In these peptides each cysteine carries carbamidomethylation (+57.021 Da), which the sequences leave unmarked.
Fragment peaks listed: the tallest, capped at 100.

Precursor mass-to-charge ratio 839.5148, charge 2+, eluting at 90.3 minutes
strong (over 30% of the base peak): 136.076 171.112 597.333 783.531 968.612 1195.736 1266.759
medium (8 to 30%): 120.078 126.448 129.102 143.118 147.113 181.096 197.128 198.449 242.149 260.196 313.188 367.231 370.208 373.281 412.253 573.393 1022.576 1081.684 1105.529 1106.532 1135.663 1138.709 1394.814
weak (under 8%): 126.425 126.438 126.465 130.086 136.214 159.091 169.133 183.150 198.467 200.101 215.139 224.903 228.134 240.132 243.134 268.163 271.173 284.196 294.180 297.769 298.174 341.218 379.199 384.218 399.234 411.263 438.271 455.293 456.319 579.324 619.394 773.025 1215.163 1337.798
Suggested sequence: AVLGAAGGIGQPLSLLLK [almost certain]
Modifications: none
Monoisotopic mass: 1677.0189 Da
Precursor error: -2.3 ppm
Share of listed intensity explained: 63%
Bond coverage: 13 of 17
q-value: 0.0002
Species: Sordaria macrospora
Order not shown by the fragments: A1-V2, G10-Q11, P12-L13, S14-L15
Fragment assignments: y(1)-H2O = 129.102 | y(1)-NH3 = 130.086 | a(2) = 143.118 | y(1) = 147.113 | b(2) = 171.112 | internal GAA = 200.101 | internal GGI = 228.134 | internal LGA = 242.149 | y(2) = 260.196 | b(3) = 284.196 | internal PLS = 298.174 | internal LGAA = 313.188 | b(4) = 341.218 | y(3) = 373.281 | b(5) = 412.253 | y(5) = 573.393 | b(8)-H2O = 579.324 | b(8) = 597.333 | y(7) = 783.531 | y(9) = 968.612 | y(10) = 1081.684 | y(11) = 1138.709 | y(12) = 1195.736 | y(13) = 1266.759 | y(14) = 1337.798 | y(15) = 1394.814

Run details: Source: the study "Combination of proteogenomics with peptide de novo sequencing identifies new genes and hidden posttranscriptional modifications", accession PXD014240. The biological material was derived from Sordaria macrospora. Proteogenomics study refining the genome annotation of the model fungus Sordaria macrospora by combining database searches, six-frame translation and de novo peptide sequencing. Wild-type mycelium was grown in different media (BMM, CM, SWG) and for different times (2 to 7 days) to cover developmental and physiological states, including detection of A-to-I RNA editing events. Experimental condition: strain: R19027 (wild type); genotype: wild type; genome: PRJNA391581; material: mycelium; time: 7 days; medium: BMM liquid medium; method: trypsin digestion, pH 8. The protease used was trypsin.